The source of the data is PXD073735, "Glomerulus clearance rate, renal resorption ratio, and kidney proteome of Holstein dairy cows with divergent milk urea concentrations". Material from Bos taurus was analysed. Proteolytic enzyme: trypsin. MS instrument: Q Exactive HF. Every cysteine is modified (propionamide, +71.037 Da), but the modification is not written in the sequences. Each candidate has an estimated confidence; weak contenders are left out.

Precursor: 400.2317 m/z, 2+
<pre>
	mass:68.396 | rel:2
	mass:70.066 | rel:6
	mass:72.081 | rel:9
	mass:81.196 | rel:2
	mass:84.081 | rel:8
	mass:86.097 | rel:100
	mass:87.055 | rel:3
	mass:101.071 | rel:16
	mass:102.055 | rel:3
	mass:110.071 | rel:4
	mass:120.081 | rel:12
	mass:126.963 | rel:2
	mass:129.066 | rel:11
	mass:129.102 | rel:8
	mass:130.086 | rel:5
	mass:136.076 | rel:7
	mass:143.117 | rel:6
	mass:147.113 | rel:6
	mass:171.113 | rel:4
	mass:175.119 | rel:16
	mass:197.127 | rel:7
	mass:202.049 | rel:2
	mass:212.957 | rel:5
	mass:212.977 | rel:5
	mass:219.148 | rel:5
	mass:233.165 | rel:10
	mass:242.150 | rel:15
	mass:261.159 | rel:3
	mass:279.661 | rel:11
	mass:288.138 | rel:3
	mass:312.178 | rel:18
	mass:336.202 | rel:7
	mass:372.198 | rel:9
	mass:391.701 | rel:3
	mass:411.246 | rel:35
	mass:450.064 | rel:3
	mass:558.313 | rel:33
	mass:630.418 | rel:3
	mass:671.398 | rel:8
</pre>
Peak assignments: 175.119 y1, 312.178 y2, 411.246 y3, 558.313 y4, 279.661 y4++, 671.398 y5, 336.202 y5++, 129.066 b2, 242.150 b3, 101.071 a2, 233.165 LF-CO internal, 261.159 LF internal, 72.081 V immonium, 86.097 L/I immonium, 110.071 H immonium, 120.081 F immonium
First choice: GALFVHR
Conf.: strong, 95%
Error: -1.5 ppm | Intensity explained: 74% | Bond coverage: 5 of 6 | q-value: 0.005 | Species: Bos taurus